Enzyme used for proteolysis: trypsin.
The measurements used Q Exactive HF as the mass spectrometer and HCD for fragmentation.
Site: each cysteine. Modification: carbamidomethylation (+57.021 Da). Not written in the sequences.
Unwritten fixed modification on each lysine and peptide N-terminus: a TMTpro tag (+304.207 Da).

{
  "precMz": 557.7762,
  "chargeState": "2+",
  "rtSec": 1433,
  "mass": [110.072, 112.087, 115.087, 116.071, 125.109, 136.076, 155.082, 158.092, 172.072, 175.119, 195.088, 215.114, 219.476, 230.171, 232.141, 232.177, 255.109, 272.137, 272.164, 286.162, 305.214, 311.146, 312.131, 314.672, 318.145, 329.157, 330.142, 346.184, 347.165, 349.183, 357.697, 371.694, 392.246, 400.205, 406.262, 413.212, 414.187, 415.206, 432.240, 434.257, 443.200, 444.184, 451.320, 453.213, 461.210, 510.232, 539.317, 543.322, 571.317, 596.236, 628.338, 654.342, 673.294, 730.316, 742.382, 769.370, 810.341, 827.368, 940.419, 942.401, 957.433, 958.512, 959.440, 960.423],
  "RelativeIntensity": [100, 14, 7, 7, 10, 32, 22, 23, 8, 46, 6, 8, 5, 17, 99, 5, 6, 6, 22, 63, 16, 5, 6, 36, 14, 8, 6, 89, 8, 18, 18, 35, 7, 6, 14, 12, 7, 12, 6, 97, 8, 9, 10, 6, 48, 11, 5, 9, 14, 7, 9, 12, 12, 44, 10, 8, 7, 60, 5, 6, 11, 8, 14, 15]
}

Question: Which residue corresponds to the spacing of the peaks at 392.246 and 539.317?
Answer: Measured gap 147.071 versus residue mass 147.068: a match to phenylalanine (F).

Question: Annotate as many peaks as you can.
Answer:
imm R-NH3	112.087
y1-NH3	158.092
y1	175.119
y2-NH3	272.137
whole tag	305.214
y3-NH3	329.157
y3	346.184
b1	392.246
y4-H2O	443.200
y4-NH3	444.184
y4	461.210
b2	539.317
b3	654.342
b4	769.370

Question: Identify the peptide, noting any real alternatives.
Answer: SFDDGNR
Reliability: 95%
Further peaks fit a co-eluting peptide: EHGNTPGYYDGR [z=3] - y2 232.141, y3 347.165, y4 510.232, b2 571.317, b3 628.338, y5 673.294, y6 730.316, b4 742.382, y7 827.368